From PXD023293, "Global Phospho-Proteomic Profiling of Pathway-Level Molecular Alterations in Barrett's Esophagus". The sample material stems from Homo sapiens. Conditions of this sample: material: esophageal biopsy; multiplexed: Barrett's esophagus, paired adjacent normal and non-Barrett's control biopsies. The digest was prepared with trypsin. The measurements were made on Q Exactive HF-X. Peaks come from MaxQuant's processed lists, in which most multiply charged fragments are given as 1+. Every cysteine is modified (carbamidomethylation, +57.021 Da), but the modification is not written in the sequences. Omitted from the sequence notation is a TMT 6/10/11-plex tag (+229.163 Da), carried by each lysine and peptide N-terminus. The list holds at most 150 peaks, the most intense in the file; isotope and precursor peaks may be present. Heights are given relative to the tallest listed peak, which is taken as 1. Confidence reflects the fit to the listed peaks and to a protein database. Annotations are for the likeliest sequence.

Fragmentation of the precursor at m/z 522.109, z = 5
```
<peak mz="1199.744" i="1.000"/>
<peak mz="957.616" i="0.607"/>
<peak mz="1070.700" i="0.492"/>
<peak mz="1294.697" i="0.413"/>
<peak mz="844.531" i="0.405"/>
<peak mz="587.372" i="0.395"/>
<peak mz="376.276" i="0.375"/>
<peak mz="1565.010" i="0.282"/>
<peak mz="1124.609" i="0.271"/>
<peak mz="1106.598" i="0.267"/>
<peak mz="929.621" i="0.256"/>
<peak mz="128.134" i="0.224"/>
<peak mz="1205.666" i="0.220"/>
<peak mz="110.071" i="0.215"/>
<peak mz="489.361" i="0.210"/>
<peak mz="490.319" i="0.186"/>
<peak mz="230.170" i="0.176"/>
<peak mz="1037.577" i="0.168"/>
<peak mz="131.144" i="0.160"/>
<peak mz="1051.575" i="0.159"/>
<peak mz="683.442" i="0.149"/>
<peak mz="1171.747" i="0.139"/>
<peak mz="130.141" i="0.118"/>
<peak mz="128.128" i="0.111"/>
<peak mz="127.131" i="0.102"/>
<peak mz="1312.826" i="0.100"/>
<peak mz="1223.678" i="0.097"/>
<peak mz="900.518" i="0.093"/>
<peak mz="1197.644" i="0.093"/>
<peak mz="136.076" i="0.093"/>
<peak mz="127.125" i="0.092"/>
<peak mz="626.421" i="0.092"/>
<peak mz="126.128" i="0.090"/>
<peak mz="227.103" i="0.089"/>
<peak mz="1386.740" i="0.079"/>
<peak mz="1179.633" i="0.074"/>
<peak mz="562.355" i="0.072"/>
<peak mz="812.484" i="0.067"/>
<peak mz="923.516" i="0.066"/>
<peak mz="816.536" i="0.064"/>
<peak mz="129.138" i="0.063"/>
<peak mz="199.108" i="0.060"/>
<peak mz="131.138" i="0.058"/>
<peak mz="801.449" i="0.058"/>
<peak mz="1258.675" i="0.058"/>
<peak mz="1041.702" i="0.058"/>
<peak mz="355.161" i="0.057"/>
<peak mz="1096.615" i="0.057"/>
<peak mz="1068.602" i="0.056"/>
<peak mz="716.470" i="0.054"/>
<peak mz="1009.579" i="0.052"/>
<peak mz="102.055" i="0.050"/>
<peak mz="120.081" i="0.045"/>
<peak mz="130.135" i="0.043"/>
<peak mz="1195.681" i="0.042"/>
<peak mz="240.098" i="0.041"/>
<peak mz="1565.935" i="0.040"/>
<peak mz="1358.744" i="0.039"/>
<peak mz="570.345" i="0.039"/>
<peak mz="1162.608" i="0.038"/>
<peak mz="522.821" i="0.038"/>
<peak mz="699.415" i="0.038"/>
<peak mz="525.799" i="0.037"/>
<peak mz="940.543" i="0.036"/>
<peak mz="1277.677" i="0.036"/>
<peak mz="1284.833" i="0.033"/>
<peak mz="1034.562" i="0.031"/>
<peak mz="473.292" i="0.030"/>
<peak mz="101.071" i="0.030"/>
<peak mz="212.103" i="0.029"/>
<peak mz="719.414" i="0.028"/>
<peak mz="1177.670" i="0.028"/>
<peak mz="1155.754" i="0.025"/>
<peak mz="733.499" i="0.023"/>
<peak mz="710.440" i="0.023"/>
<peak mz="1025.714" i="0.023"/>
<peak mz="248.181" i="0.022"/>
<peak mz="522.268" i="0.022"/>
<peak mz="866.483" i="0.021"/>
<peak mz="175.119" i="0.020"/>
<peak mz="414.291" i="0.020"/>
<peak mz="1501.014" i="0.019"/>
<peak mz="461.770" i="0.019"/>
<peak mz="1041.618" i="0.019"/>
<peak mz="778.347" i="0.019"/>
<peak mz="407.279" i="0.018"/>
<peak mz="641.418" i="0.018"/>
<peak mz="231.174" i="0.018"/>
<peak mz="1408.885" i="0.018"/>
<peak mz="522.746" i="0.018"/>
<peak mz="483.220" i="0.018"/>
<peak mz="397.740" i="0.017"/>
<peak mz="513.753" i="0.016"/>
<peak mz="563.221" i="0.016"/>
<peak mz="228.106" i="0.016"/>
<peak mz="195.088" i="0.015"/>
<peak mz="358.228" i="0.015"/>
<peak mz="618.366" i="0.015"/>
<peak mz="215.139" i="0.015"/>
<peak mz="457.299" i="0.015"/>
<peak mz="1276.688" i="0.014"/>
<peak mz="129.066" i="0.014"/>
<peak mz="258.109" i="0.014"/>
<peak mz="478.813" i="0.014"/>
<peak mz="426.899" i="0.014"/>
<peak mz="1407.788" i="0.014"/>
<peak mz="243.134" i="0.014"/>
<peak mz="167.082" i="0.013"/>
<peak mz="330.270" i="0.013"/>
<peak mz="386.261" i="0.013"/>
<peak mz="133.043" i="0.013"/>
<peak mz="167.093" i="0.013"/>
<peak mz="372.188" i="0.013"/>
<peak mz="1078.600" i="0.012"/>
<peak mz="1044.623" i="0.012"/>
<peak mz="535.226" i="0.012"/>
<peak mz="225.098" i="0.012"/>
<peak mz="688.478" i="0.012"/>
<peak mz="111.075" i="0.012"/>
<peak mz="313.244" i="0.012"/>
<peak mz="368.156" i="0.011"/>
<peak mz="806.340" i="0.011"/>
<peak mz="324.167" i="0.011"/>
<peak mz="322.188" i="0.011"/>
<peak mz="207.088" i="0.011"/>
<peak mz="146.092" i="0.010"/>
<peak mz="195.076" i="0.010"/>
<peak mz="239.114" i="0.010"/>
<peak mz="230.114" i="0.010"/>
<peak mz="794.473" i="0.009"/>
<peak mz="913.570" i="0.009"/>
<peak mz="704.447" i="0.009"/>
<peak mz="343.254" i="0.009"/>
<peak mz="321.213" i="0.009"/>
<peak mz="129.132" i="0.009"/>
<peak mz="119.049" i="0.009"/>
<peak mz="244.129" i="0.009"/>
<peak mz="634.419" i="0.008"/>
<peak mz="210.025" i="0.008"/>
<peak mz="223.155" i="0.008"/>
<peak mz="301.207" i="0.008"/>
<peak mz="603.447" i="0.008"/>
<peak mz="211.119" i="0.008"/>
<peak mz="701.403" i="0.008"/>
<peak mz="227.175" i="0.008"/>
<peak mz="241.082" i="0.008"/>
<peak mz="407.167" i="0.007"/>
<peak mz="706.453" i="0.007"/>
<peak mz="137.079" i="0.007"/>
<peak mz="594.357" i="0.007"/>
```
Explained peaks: 376.276 -> y1 +K | 489.361 -> y2 +L | 626.421 -> y3 +H | 683.442 -> y4 +G | 812.484 -> y5 +E | 940.543 -> y6 +Q | 1068.602 -> y7 +Q | 1197.644 -> y8 +E | 1294.697 -> y9 +P | 1407.788 -> y10 +L | 716.470 -> b2 +KE | 844.531 -> b3 +Q | 957.616 -> b4 +L | 1070.700 -> b5 +L | 1199.744 -> b6 +E | 1312.826 -> b7 +L | 794.473 -> y5-H2O | 397.740 -> y5-H2O++ | 923.516 -> y6-NH3 | 461.770 -> y6-H2O++ | 1051.575 -> y7-NH3 | 525.799 -> y7-H2O++ | 1179.633 -> y8-H2O | 1276.688 -> y9-H2O | 1277.677 -> y9-NH3 | 688.478 -> a2 | 816.536 -> a3 | 929.621 -> a4 | 1171.747 -> a6 | 1284.833 -> a7 | 167.093 -> internal-GH-CO | 195.088 -> internal-GH | 199.108 -> internal-PE-CO | 215.139 -> internal-LE-CO | 227.103 -> internal-PE | 227.175 -> internal-LL | 230.114 -> internal-EQ-CO | 240.098 -> internal-EQ-H2O | 243.134 -> internal-LE | 258.109 -> internal-EQ | 355.161 -> internal-PEQ | 483.220 -> internal-PEQQ | 101.071 -> imm. Q | 102.055 -> imm. E | 110.071 -> imm. H | 230.170 -> cleaved tag | 126.128 -> tag reporter | 127.125 -> tag reporter | 127.131 -> tag reporter | 128.128 -> tag reporter | 128.134 -> tag reporter | 129.132 -> tag reporter | 129.138 -> tag reporter | 130.135 -> tag reporter | 130.141 -> tag reporter | 131.138 -> tag reporter | 131.144 -> tag reporter | 111.075 -> imm. H 13C | 228.106 -> internal-PE 13C | 231.174 -> cleaved tag 13C
First choice: KEQLLELPEQQEGHLK
Confidence: firm, 99%
Chemical formula: C108[13C]12H199N26[15N]3O34
From protein: Involucrin (IVL, P07476)
Location: 149-164
Stretches of unproven order: K1-E2